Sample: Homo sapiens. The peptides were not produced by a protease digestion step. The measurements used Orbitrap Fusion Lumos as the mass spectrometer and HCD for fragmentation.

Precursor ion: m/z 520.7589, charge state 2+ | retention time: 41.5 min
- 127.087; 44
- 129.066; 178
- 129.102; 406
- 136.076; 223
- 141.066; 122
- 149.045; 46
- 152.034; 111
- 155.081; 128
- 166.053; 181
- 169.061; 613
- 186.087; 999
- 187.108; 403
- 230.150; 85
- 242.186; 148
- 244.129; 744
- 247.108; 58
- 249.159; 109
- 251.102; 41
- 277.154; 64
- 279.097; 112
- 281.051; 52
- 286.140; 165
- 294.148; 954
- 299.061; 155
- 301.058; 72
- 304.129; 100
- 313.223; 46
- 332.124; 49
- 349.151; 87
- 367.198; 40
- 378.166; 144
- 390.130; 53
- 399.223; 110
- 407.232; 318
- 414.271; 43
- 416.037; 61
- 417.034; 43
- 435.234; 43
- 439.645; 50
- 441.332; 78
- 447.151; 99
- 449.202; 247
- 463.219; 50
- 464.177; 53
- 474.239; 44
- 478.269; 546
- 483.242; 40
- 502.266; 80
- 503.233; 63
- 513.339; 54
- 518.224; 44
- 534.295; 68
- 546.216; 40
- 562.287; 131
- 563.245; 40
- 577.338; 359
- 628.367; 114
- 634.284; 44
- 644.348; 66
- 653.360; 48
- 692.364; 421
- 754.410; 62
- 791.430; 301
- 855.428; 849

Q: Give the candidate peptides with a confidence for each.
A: GQYDVAIKM[Oxidation]
Certainty: 0.99

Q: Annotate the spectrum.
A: 186.087 [b2], 294.148 [y2], 855.428 [y7], 169.061 [b2-NH3], 478.269 [y4], 692.364 [y6], 577.338 [y5], 407.232 [y3], 791.430 [y7-CH4SO], 449.202 [int YDVA], 136.076 [imm(Y)], 166.053 [y1], 286.140 [int DVA], 242.186 [int IK], 378.166 [int YDV], 628.367 [y6-CH4SO], 279.097 [int YD], 399.223 [int DVAI], 447.151 [b4-NH3], 349.151 [b3], 230.150 [y2-CH4SO], 513.339 [y5-CH4SO], 464.177 [b4], 332.124 [b3-NH3], 313.223 [int AIK], 634.284 [b6], 414.271 [y4-CH4SO], 251.102 [int YD-CO], 483.242 [y8-H2O++], 546.216 [b5-NH3], 563.245 [b5]

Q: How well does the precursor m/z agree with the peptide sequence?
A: The computed m/z is 520.7577; the error is therefore +2.3 ppm.

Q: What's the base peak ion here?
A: m/z 186.087: b2, the first 2 residues (GQ), charge 1+.